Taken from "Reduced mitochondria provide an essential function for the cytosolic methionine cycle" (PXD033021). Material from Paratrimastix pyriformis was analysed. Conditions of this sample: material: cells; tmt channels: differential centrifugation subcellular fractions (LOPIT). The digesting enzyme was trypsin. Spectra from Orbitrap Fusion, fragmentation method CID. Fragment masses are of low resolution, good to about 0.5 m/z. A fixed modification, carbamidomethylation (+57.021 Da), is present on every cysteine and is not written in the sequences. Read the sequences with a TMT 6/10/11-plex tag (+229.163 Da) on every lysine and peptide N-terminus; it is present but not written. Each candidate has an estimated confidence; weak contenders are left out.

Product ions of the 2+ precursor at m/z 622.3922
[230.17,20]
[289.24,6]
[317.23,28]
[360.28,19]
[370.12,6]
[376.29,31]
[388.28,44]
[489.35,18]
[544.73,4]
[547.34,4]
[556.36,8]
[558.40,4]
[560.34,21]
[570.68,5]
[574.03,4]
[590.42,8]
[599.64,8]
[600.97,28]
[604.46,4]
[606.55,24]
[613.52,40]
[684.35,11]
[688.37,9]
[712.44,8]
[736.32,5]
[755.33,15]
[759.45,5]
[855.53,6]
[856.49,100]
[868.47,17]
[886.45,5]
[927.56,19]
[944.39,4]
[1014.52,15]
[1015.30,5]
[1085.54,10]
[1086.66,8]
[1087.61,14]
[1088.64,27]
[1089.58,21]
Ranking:
- SAPAQALK | 99%
Calculated monoisotopic mass: 1242.7702 Da
Precursor mass error: -0.3 ppm
Matched intensity: 62%
Cleavages seen: 7 of 7
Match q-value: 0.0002
Protein match: tRNA threonylcarbamoyladenosine dehydratase 2 (PAPYR_2834, A0ABQ8UP67)
Protein's organism: Paratrimastix pyriformis
Observed mass: 1242.770 Da
Order not fixed by the main ion series: none
Peak labels:
289.24  a1
317.23  b1
360.28  a2
370.12  b2-18
376.29  y1
388.28  b2
489.35  y2
556.36  b4
560.34  y3
613.52  parent-18^2+
684.35  b5
688.37  y4
755.33  b6
759.45  y5
856.49  y6
868.47  b7
927.56  y7